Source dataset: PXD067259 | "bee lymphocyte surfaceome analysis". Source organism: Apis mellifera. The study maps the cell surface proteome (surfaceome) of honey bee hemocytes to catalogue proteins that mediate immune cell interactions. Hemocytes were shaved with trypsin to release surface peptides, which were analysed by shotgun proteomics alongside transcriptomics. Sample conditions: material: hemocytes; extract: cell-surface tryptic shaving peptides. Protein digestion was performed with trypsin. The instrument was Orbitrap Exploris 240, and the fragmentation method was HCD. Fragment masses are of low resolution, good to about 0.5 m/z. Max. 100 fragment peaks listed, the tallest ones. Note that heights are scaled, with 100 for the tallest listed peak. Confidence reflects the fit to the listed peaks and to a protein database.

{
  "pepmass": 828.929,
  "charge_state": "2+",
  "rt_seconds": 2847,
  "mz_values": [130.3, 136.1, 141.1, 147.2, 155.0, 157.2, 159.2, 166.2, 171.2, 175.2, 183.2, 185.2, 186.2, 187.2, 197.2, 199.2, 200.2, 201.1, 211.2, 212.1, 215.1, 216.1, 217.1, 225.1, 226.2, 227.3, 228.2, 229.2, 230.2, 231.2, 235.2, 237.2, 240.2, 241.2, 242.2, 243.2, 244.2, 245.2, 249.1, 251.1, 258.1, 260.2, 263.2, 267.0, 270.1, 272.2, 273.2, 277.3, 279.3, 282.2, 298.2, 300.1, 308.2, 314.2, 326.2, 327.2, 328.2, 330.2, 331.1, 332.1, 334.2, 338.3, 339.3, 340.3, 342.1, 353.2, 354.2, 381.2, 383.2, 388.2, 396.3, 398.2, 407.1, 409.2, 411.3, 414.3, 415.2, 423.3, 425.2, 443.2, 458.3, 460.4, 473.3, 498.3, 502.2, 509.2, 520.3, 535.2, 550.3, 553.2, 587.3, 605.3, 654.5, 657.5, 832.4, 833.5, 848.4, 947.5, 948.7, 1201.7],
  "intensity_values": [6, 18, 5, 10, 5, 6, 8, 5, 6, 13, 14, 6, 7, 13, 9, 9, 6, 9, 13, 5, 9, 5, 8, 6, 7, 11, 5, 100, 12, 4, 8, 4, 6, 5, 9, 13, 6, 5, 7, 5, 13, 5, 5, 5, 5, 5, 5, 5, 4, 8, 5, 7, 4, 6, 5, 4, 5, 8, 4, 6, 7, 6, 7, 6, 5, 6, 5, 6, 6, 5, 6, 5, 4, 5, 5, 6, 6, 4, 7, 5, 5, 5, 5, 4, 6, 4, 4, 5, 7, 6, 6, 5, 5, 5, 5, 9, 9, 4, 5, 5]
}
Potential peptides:
#1 LSLGM[Oxidation]SDQLEQPLPL (moderate)
Labelled peaks: y2 = 229.2; b2-H2O = 183.2; y2-H2O = 211.2; b8 = 848.4; b2 = 201.1; y5-NH3 = 550.3; b6-H2O = 587.3; b3 = 314.2; b4-H2O = 353.2; y3 = 342.1; b6 = 605.3; b11-NH3 = 1201.7